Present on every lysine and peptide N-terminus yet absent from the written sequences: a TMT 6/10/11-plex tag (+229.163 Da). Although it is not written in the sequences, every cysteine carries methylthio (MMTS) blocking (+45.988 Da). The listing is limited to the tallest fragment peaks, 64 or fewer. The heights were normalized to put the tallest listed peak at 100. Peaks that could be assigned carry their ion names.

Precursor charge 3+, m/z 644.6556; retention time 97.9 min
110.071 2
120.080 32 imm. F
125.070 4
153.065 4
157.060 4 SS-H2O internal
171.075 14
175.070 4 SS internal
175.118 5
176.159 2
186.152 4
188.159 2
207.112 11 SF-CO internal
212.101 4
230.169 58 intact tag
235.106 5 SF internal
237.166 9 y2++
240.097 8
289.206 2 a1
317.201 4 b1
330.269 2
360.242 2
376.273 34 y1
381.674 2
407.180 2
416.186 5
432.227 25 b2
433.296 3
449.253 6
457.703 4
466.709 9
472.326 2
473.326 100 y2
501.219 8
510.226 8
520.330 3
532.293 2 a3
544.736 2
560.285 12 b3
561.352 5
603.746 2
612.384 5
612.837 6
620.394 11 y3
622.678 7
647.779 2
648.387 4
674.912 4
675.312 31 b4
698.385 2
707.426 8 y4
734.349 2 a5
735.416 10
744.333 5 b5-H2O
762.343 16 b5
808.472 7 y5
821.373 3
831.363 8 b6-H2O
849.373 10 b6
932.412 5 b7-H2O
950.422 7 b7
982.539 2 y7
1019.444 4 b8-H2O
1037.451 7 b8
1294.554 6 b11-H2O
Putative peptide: SDQDSSTSSTSFPK (near certain)
Mass error: -3.9 ppm; Share of listed intensity explained: 73%; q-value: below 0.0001; Order taken from the database: none

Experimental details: Organisms in this study: Mus musculus and Rattus norvegicus. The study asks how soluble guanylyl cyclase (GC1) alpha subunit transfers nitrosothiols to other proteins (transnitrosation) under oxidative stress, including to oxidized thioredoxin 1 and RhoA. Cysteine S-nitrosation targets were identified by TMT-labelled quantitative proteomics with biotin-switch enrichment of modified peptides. Digestion was done with trypsin. Tandem mass spectra were obtained on Q Exactive HF.